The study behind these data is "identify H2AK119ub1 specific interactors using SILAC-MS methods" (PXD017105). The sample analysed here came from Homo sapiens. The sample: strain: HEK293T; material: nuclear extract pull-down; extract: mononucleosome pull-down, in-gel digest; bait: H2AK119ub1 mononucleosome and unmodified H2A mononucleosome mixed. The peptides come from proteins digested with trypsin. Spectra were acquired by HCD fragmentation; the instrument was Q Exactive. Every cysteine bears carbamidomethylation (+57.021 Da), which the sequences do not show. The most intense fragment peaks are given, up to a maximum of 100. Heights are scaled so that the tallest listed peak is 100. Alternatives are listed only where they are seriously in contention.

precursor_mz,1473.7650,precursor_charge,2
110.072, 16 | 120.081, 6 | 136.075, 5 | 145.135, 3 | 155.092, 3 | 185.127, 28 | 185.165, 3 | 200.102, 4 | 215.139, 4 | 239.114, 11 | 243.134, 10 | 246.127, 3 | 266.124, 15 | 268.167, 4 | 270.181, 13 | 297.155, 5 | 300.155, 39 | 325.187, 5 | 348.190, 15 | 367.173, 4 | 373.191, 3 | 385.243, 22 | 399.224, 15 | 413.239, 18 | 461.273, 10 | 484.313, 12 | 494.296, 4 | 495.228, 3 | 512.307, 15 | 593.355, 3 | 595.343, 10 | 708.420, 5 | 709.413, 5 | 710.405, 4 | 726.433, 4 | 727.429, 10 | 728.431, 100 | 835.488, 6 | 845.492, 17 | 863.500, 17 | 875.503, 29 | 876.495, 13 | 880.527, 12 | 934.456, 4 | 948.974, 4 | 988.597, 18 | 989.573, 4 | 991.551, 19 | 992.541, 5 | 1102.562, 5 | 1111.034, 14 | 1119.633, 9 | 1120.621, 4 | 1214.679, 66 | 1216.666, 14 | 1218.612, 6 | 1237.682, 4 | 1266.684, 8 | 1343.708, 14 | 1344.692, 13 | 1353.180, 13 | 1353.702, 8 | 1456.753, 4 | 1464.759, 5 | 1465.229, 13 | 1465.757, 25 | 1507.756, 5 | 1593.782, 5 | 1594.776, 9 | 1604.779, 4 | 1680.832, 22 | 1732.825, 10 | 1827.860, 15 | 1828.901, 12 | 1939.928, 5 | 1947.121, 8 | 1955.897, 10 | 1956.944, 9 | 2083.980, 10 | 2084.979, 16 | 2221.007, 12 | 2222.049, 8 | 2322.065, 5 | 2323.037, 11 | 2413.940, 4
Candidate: LEGLVLTHQQFSSYEPELFPGLIYR[Label:13C(6)15N(4)]
ID confidence: firm
Modifications: a heavy SILAC label on R25
Chemical formula: C132[13C]6H206N28[15N]4O39
Precursor error: -1.6 ppm
Share of listed intensity explained: 65%
Bond coverage: 18 of 24
Observed mass: 2945.515 Da
Fragment assignments: 110.072 -> imm. H | 120.081 -> imm. F | 136.075 -> imm. Y | 185.127 -> y1+ | 215.139 -> a2+ | 239.114 -> TH internal | 243.134 -> b2+ | 266.124 -> HQ internal | 268.167 -> PGL internal | 270.181 -> GLV internal | 300.155 -> b3+ | 348.190 -> y2+ | 367.173 -> THQ internal | 385.243 -> a4+ | 399.224 -> EGLV internal | 413.239 -> b4+ | 461.273 -> y3+ | 484.313 -> a5+ | 494.296 -> b5-H2O+ | 495.228 -> THQQ internal | 512.307 -> b5+ | 708.420 -> b7-H2O+ | 726.433 -> b7+ | 728.431 -> y6+ | 845.492 -> b8-H2O+ | 863.500 -> b8+ | 875.503 -> y7+ | 988.597 -> y8+ | 991.551 -> b9+ | 1111.034 -> y18++ | 1119.633 -> b10+ | 1214.679 -> y10+ | 1266.684 -> b11+ | 1343.708 -> y11+ | 1353.702 -> b12+ | 1464.759 -> precursor-H2O++ | 1465.229 -> precursor-NH3++ | 1680.832 -> y14+ | 1732.825 -> b15+